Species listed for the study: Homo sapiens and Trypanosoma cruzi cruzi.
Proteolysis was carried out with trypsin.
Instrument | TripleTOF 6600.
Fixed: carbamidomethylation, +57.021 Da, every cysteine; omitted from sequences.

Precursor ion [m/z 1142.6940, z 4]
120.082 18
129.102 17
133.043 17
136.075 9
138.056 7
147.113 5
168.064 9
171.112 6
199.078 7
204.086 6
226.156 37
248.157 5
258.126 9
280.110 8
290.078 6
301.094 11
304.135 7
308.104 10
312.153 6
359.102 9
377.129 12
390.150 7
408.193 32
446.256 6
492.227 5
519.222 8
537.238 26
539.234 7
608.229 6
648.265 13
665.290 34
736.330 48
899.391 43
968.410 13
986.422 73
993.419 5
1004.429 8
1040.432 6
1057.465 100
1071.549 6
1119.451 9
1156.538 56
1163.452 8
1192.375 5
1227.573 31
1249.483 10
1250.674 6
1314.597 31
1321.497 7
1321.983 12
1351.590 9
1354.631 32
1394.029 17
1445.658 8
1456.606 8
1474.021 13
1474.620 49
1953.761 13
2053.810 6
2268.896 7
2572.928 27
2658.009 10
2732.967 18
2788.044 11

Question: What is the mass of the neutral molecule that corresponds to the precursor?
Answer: Take the m/z, subtract 1.00728, multiply what remains by 4, and you get 4566.747 Da.

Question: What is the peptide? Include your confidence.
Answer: VDPKPFYEACVHDSCSCDTGGDCECFCSAVASYAQECTK
Match confidence: 0.99

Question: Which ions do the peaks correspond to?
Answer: y1 +K = 147.113 | y2 +T = 248.157 | y3 +C = 408.193 | y4 +E = 537.238 | y5 +Q = 665.290 | y6 +A = 736.330 | y7 +Y = 899.391 | y8 +S = 986.422 | y9 +A = 1057.465 | y10 +V = 1156.538 | y11 +A = 1227.573 | y12 +S = 1314.597 | y13 +C = 1474.620 | b3 +VDP = 312.153 | b19 = 2268.896 | b20^2 +G = 1163.452 | b22^2 +GD = 1249.483 | b23 +C = 2658.009 | b24^2 +E = 1394.029 | b25^2 +C = 1474.021 | y1-H2O = 129.102 | y4-H2O = 519.222 | y5-NH3 = 648.265 | y8-H2O = 968.410 | y9-NH3 = 1040.432 | y13-H2O = 1456.606 | y17-NH3 = 2053.810 | int. AV = 171.112 | int. PK = 226.156 | int. CF-CO = 280.110 | int. CE = 290.078 | int. CF = 308.104 | immonium F = 120.082 | immonium C(cam) = 133.043 | immonium Y = 136.075

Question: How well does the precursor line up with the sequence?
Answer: Referenced to the computed m/z of 1142.6966, the error is -2.3 ppm.

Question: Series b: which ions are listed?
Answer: b3, b19, b20, b22, b23, b24 and b25.

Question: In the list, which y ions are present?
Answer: y1, y2, y3, y4, y5, y6, y7, y8, y9, y10, y11, y12 and y13.

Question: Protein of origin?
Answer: Mucin-2 (MUC2, Q02817, Homo sapiens), residues 1066 to 1104.